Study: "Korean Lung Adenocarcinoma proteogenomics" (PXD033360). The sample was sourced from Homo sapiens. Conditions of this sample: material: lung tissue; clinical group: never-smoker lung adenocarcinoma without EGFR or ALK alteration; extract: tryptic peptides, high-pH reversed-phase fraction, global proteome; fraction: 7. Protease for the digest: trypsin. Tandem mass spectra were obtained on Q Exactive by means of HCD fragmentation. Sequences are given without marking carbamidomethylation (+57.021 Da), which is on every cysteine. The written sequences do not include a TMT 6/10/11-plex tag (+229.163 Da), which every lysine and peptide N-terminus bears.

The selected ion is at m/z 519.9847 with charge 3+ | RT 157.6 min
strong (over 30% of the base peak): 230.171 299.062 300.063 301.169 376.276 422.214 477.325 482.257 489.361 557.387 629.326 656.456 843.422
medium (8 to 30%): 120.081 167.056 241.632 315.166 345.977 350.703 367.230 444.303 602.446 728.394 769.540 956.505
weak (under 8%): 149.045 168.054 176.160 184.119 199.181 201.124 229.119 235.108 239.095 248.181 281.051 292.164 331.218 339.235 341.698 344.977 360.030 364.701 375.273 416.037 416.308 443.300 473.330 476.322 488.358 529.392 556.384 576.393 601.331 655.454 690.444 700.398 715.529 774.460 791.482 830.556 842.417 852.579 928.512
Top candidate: HDFVDLIIK
Confidence in the match: 99%
Lower-ranked matches: nothing close
Mods: only the fixed ones; Chemical formula: C68[13C]8H122N14[15N]2O18; Precursor error: -0.6 ppm; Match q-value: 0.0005; Protein match: Serine/threonine-protein phosphatase 6 regulatory subunit 3 (PPP6R3, Q5H9R7); Organism: Homo sapiens; Order taken from the database: none
Assigned peaks:
489.36  y2
376.28  y1
843.42  b5
482.26  b2
422.21  b5++
230.17  whole tag
629.33  b3
315.17  b3++
120.08  immonium F
602.45  y3
367.23  b1
241.63  b2++
956.51  b6
728.39  b4
601.33  a3
830.56  y5
201.12  internal-DL-CO
715.53  y4
364.70  b4++
339.24  a1
928.51  a6
700.40  a4
184.12  b1++
229.12  internal-DL
Probably co-isolated: TLIVLTNVTK, charge 3, m/z 520.68; its peaks: b2 444.30, y2 477.33, b3 557.39, y3 576.39, b4 656.46, b5 769.54, y5 791.48